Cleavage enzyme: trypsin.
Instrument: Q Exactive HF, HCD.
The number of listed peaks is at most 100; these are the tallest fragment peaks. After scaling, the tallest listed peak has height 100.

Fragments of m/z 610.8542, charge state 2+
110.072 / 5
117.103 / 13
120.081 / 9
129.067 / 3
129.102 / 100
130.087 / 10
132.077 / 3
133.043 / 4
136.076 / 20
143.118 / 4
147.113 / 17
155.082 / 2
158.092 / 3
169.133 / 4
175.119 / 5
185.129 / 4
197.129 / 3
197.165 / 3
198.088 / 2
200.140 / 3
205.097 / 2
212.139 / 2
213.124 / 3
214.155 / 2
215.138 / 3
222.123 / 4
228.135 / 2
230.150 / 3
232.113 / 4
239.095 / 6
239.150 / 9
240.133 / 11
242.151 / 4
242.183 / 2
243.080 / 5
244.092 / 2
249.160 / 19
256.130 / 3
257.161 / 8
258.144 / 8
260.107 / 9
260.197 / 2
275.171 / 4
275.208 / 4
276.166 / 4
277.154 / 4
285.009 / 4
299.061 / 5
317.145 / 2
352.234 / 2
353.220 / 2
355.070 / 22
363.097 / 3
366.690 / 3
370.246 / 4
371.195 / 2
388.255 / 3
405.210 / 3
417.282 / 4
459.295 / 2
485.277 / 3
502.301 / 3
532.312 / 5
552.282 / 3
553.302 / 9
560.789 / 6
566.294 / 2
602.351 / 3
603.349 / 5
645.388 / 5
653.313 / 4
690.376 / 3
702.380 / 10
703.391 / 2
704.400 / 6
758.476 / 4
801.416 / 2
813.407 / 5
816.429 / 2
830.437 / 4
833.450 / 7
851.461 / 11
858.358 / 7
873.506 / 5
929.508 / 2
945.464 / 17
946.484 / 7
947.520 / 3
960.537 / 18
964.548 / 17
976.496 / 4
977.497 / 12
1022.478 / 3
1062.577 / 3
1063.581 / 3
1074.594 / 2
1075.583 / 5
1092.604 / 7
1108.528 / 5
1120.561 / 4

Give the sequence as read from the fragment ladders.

For the precursor at m/z 610.8542 in charge state 2+, the neutral mass is 1219.694 Da.

For the y series, read from the C-terminus and start from water plus a proton (19.018):
y1 147.113: +128.095 = K
y2 275.171: +128.058 = Q
y3 388.255: +113.084 = L/I
y4 502.301: +114.046 = N
y5 603.349: +101.048 = T
y6 704.400: +101.051 = T
y7 851.461: +147.061 = F
y8 964.548: +113.087 = L/I
y9 1092.604: +128.056 = Q
Gap from the last y ion to MH+: 128.10 = K

Here is the b series, read from the N-terminus and starting from a proton (1.007):
b2 257.161: +256.154 = a gap that could be K + Q
b3 370.246: +113.085 = L/I
b(n) 833.450: +463.204 = an unread stretch
b(n) 1074.594: +241.144 = a gap that could be L/I + Q
What remains between the final b ion and the whole peptide (MH+, less water)? 128.10 = K

KQLFTTNLQK is the matched peptide, and its calculated mass is 1219.692 Da. The steps do not tell L from I, so the letters chosen there are not shown by the ladders.

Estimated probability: 99%
Annotation: y1 (147.11), y2 (275.17), y3 (388.26), y4 (502.30), y5 (603.35), y6 (704.40), y7 (851.46), y8 (964.55), y9 (1092.60), b2 (257.16), b3 (370.25), b7 (833.45), b9 (1074.59), y1-H2O (129.10), y1-NH3 (130.09), y2-NH3 (258.14), y4-NH3 (485.28), y8-NH3 (947.52), y9-NH3 (1075.58), b2-H2O (239.15), b2-NH3 (240.13), b3-H2O (352.23), b3-NH3 (353.22), b6-NH3 (702.38), b7-NH3 (816.43), b8-NH3 (929.51), internal TTN (317.15), immonium F (120.08)
Probably co-isolated: IYDQGGEQALK, charge 2, m/z 611.31; its peaks: y2 (260.20), b2 (277.15), y4 (459.30), y8 (830.44), y9 (945.46), y10 (1108.53)